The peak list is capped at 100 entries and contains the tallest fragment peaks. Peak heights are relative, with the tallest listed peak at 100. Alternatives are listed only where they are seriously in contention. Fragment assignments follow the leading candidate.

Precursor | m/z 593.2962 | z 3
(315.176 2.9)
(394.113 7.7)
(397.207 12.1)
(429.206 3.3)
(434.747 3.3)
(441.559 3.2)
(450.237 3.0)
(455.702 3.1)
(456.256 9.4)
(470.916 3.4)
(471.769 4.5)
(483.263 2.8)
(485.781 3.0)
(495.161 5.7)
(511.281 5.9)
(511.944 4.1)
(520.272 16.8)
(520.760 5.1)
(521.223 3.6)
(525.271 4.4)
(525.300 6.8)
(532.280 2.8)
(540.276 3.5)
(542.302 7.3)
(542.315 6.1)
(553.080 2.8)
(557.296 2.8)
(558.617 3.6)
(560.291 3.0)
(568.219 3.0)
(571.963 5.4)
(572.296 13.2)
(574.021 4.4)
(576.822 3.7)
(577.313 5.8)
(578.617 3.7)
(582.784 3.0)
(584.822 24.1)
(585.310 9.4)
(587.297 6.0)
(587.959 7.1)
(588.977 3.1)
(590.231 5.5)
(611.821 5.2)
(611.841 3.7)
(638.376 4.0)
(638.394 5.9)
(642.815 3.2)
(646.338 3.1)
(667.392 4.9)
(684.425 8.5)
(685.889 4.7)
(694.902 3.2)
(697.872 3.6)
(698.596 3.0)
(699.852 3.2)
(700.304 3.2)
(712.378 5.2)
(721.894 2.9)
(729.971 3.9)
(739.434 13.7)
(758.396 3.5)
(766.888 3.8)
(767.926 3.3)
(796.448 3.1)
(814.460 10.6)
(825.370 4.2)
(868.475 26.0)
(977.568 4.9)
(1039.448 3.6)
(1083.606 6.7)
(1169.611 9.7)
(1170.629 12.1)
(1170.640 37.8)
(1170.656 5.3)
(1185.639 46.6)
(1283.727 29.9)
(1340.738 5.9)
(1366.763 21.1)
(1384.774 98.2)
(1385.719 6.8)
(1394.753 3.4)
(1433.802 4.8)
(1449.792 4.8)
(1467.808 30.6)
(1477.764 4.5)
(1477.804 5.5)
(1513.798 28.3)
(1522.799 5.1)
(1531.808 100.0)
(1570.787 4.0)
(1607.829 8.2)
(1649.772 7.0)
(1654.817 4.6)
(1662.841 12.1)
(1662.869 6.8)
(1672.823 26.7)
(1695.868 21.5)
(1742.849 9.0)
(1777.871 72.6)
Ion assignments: b3 394.113 | y3 397.207 | y7 2+ 434.747 | b8 2+ 455.702 | b4 495.161 | y4 525.300 | y9 2+ 542.302 | precursor-CH4SO 3+ 571.963 | y10-H2O 2+ 576.822 | y10-NH3 2+ 577.313 | precursor-H2O 3+ 587.297 | b5-H2O 590.231 | y5 638.394 | y6 739.434 | y7 868.475 | b9 1039.448 | y9 1083.606 | y10 1170.640 | y11 1283.727 | y12-H2O 1366.763 | y12 1384.774 | y13-CH4SO 1467.808 | y13-H2O 1513.798 | y13 1531.808 | y14 1662.841 | precursor 1777.871
Best match: DMM[Oxidation]TISSKETLKSYK, probability 80%; DM[Oxidation]MTISSKETLKSYK, probability 15%

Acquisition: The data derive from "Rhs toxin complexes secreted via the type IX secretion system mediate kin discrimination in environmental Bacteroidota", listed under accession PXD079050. The biological material was derived from Chryseobacterium nematophagum. Sample details: material: culture supernatant (secreted proteins); genotype: wild type; time: overnight culture; extract: TCA precipitation. Digestion of the proteins employed trypsin. Instrument of acquisition: timsTOF HT.